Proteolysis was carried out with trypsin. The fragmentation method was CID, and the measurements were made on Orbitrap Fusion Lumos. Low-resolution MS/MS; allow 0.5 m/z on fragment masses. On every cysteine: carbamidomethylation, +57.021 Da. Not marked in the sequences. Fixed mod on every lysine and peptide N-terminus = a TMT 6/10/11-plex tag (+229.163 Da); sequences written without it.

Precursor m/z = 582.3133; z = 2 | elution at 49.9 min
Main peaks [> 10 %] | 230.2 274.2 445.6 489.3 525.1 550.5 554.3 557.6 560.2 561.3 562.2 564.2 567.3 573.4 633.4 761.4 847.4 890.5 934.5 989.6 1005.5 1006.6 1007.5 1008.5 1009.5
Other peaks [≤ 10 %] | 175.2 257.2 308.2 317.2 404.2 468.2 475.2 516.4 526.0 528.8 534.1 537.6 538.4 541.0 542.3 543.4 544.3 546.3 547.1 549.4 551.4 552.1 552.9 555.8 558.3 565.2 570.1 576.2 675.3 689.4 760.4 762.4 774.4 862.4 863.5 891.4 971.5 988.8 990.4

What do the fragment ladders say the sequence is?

The precursor, m/z 582.3133 with charge state 2+, has neutral mass 1162.612 Da.

The y ladder begins at 19.018 (water plus a proton) and is read from the C-terminus:
y1 175.2: +156.2 = R
y2 274.2: +99.0 = V
y 689.4: +415.2 = an unassigned stretch
y 760.4: +71.0 = A
y 847.4: +87.0 = S
From the last y ion to the intact peptide (MH+): 316.2 = S with the terminal +229.16

From the N-terminus, the b series, with one proton (1.007) as its origin:
b1 317.2: +316.2 = S with the terminal +229.16
b2 404.2: +87.0 = S
b3 475.2: +71.0 = A
b5 633.4: +158.2 = a gap that may be A + S, or G + T (this step gives no order)
b6 761.4: +128.0 = Q
b7 890.5: +129.1 = E
b8 989.6: +99.1 = V
From the last b ion to the whole peptide (MH+, less water): 156.0 = R

Partial sequence: SSA[gap 158.2]QEVR.

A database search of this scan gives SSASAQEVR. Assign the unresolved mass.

158.2: SA, 158.069 by calculation
The whole peptide comes to 1162.615 Da, against 1162.612 measured.

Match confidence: 0.99
Peak identities:
890.5 → b7
573.4 → precursor-18^2+
274.2 → y2
989.6 → b8
761.4 → b6
847.4 → y8
633.4 → b5
689.4 → y6
862.4 → a7
175.2 → y1
760.4 → y7
317.2 → b1
475.2 → b3
404.2 → b2
762.4 → b6 13C
971.5 → b8-18
891.4 → b7 13C